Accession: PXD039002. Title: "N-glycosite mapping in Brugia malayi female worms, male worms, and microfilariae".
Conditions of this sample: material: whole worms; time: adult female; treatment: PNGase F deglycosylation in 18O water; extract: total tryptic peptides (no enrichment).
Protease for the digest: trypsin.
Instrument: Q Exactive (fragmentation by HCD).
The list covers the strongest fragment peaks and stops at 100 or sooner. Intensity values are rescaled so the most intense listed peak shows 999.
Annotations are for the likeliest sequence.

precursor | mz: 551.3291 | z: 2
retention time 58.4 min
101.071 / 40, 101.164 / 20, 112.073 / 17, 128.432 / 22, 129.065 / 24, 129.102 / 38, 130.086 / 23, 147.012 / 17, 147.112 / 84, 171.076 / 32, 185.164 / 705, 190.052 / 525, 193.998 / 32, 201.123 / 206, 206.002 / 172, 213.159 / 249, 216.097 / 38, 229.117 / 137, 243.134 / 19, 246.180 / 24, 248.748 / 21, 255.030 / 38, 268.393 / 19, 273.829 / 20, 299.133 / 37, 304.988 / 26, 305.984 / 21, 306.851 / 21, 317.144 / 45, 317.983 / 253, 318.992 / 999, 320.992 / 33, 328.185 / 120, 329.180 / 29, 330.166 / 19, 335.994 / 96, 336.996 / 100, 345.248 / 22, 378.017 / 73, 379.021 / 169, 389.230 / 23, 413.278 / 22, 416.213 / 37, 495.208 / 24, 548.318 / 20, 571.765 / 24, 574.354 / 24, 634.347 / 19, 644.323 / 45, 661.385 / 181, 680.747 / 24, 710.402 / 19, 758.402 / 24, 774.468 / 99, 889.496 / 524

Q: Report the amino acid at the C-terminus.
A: Lysine (K).

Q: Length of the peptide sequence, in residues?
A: 10 amino acid residues.

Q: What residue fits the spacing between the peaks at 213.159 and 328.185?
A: The spacing comes out at 115.026. That corresponds to aspartate (D), residue mass 115.027.

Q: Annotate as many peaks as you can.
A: y(1)+ at 147.112; y(2)+ at 246.180; y(3)+ at 345.248; y(5)+ at 574.354; y(6)+ at 661.385; y(7)+ at 774.468; y(8)+ at 889.496; b(2)+ at 213.159; b(3)+ at 328.185; y(1)-H2O+ at 129.102; y(1)-NH3+ at 130.086; a(2)+ at 185.164; int(STQ-H2O) at 299.133; int(STQ) at 317.144; int(TQV) at 329.180; int(STQV) at 416.213; imm(Q) at 101.071

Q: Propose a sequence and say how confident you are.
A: VIDISTQVVK
Assignment confidence: 0.99

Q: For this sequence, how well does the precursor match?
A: Computed m/z 551.3293, giving -0.4 ppm error.

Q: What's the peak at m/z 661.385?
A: m/z 661.385 is labelled y(6)+, which refers to the last 6 residues (STQVVK), charge 1+.